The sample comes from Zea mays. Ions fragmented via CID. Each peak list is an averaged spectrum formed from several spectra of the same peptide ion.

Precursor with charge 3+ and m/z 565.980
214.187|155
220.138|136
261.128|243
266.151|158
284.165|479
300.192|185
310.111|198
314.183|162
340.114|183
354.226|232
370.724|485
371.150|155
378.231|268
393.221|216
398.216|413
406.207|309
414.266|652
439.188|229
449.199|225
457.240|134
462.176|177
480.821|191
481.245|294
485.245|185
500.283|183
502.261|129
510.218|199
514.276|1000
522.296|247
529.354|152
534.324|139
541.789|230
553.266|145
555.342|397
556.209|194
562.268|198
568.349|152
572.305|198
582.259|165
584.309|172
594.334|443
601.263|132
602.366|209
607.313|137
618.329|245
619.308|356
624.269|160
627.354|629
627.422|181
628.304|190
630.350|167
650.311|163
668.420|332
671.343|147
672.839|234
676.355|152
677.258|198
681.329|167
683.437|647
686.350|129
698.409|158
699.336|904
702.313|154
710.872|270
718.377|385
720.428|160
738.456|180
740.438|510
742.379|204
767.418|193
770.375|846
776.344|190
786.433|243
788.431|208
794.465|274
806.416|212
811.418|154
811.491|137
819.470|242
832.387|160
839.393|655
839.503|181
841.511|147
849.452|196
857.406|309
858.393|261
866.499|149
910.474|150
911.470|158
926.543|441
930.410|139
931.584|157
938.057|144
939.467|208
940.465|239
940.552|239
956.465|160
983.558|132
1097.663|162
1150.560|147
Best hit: FIHSDVASVLLMVHK - 99%
PTMs: none | Chemical formula: C78H126N20O20S | Theoretical neutral mass: 1694.9178 Da | Intensity explained: 35% | Bonds covered: 10 of 14
Ions assigned: y2+ = 284.165, int SVL = 300.192, y5++ = 314.183, y6++ = 370.724, b3+ = 398.216, int HSDV = 439.188, b4+ = 485.245, y4+ = 514.276, b5-H2O+ = 582.259, y5+ = 627.354, a6+ = 671.343, b6-H2O+ = 681.329, b6+ = 699.336, y13++ = 718.377, y6+ = 740.438, a7+ = 742.379, b7+ = 770.375, b8-H2O+ = 839.393, y7+ = 839.503, b8+ = 857.406, y8+ = 926.543, b9+ = 956.465